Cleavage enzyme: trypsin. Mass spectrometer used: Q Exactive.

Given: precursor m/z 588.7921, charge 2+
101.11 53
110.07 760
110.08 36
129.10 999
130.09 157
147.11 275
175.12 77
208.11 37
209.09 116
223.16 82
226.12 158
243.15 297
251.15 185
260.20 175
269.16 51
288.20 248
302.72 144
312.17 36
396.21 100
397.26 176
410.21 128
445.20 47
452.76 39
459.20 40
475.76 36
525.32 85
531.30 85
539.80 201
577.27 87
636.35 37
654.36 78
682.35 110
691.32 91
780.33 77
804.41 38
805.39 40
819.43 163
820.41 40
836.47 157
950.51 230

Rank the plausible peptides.
KNS(ph)LEQHLK
Match confidence: near certain, 99%
Competing matches: n/a

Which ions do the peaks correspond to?
147.11 is y1+; 260.20 is y2+; 397.26 is y3+; 525.32 is y4+; 654.36 is y5+; 243.15 is b2+; 780.33 is b6+; 459.20 is b7++; 129.10 is y1-H2O+; 130.09 is y1-NH3+; 636.35 is y5-H2O+; 836.47 is y7-H3PO4+; 950.51 is y8-H3PO4+; 475.76 is y8-H3PO4++; 226.12 is b2-NH3+; 312.17 is b3-H3PO4+; 682.35 is b6-H3PO4+; 819.43 is b7-H3PO4+; 410.21 is b7-H3PO4++; 101.11 is a1+; 539.80 is precursor-H3PO4++; 223.16 is int(HL-CO); 251.15 is int(HL); 110.07 is immonium H